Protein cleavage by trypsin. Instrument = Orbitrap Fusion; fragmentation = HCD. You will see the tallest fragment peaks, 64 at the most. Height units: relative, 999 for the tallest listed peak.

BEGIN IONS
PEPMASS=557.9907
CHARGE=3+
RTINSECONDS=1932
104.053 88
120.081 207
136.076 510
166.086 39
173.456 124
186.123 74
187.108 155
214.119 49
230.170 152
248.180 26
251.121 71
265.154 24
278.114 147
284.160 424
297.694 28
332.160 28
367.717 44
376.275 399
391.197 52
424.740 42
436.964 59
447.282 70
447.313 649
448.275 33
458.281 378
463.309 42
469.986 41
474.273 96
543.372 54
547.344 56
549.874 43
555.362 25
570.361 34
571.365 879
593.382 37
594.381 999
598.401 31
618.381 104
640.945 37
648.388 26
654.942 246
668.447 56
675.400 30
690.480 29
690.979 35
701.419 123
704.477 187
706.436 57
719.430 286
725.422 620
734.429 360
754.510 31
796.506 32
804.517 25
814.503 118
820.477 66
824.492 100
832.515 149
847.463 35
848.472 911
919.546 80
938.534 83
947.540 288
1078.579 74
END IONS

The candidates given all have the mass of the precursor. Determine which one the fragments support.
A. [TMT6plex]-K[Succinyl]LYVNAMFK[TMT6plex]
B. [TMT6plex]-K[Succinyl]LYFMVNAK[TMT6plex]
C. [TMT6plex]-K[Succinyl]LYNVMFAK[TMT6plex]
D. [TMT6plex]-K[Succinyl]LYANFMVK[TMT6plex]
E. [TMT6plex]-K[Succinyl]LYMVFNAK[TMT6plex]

The answer is C.

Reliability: 90%
Fragment matches: immonium M at 104.053, immonium F at 120.081, immonium Y at 136.076, internal NV-CO at 186.123, internal NV at 214.119, cleaved tag at 230.170, internal YN at 278.114, y3^2+ at 297.694, b3^2+ at 367.717, y1 at 376.275, internal LYN at 391.197, b4^2+ at 424.740, y2 at 447.313, b1 at 458.281, b5^2+ at 474.273, a2 at 543.372, b2 at 571.365, y3 at 594.381, a3 at 706.436, y4 at 725.422, b3 at 734.429, a4 at 820.477, y5 at 824.492, b4 at 848.472, a5 at 919.546, y6 at 938.534, b5 at 947.540, b6 at 1078.579